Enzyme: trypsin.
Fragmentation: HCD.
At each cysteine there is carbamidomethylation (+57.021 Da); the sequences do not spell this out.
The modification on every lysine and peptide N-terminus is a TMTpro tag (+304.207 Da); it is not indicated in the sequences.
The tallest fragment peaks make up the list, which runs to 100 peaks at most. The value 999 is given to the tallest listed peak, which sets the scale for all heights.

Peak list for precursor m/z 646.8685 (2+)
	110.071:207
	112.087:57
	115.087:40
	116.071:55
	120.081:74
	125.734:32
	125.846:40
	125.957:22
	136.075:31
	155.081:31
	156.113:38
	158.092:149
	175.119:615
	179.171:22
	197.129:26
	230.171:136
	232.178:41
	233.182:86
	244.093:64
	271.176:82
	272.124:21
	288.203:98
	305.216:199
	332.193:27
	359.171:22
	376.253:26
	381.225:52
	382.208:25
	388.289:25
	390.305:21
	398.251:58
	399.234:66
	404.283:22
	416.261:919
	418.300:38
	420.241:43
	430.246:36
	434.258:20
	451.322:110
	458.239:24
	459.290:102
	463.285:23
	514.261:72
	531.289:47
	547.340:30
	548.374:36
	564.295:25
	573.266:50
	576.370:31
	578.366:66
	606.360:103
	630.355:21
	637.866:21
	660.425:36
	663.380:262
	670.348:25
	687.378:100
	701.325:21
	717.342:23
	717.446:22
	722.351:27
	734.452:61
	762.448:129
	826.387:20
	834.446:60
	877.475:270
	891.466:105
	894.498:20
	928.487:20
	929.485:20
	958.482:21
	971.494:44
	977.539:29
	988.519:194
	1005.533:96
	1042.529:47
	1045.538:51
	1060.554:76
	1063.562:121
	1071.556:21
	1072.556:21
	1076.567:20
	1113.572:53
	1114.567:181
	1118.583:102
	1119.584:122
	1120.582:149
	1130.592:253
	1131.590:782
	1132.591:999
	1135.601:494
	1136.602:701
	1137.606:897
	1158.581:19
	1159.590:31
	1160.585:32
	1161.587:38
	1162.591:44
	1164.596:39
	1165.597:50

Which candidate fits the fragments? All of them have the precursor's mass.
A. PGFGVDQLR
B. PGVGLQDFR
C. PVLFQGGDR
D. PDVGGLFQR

A, peptide PGFGVDQLR. b and y ions matched: 14 for A, 4 for B, 2 for C and 2 for D.

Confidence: 0.99
Assigned peaks:
175.12 → y1
288.20 → y2
416.26 → y3
531.29 → y4
630.36 → y5
687.38 → y6
834.45 → y7
891.47 → y8
459.29 → b2
606.36 → b3
663.38 → b4
762.45 → b5
877.48 → b6
1005.53 → b7
158.09 → y1-NH3
271.18 → y2-NH3
398.25 → y3-H2O
399.23 → y3-NH3
514.26 → y4-NH3
670.35 → y6-NH3
578.37 → a3
734.45 → a5
977.54 → a7
637.87 → prec-H2O++
272.12 → GVD internal
112.09 → immonium R-NH3
120.08 → immonium F
305.22 → intact tag